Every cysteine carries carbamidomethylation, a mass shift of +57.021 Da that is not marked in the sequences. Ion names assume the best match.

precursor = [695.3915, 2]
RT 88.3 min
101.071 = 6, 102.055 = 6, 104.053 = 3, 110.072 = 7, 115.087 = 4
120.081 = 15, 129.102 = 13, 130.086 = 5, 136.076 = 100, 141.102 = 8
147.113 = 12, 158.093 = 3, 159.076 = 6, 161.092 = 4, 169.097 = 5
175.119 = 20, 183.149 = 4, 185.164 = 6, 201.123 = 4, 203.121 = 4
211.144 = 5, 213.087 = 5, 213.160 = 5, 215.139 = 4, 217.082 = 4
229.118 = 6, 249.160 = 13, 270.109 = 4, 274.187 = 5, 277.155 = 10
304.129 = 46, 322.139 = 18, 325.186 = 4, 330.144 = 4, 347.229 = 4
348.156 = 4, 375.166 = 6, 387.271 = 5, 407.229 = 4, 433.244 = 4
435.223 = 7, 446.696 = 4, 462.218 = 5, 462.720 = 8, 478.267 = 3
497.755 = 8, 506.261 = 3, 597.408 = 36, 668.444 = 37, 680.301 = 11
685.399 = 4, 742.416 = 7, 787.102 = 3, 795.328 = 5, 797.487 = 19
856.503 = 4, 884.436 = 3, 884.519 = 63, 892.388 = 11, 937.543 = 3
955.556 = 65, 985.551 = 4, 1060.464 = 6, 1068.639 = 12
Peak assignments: 175.119 is y1 | 274.187 is y2 | 387.271 is y3 | 597.408 is y5 | 668.444 is y6 | 797.487 is y7 | 884.519 is y8 | 955.556 is y9 | 1068.639 is y10 | 159.076 is b2 | 322.139 is b3 | 435.223 is b4 | 506.261 is b5 | 158.093 is y1-NH3 | 937.543 is y9-H2O | 304.129 is b3-H2O | 407.229 is a4 | 478.267 is a5 | 141.102 is internal AP-CO | 169.097 is internal AP | 183.149 is internal PI-CO | 185.164 is internal LV-CO | 211.144 is internal PI | 213.160 is internal LV | 217.082 is internal SE | 249.160 is internal YL-CO | 277.155 is internal YL | 102.055 is imm(E) | 136.076 is imm(Y)
Hits:
1) GTYLASEAPILVR (prob. 0.99)
PTMs: none
Mass error: +1.5 ppm
Matched intensity: 72%
Cleavages seen: 10 of 12
Protein match: Large ribosomal subunit protein uL24m (mrpl24, A0A8P4GII8)
Protein's organism: Dicentrarchus labrax
Measured neutral mass: 1388.768 Da
Stretches of unproven order: G1-T2, P9-I10

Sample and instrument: The sample material stems from Dicentrarchus labrax. Proteins were subjected to digestion with trypsin. Which instrument? Q Exactive.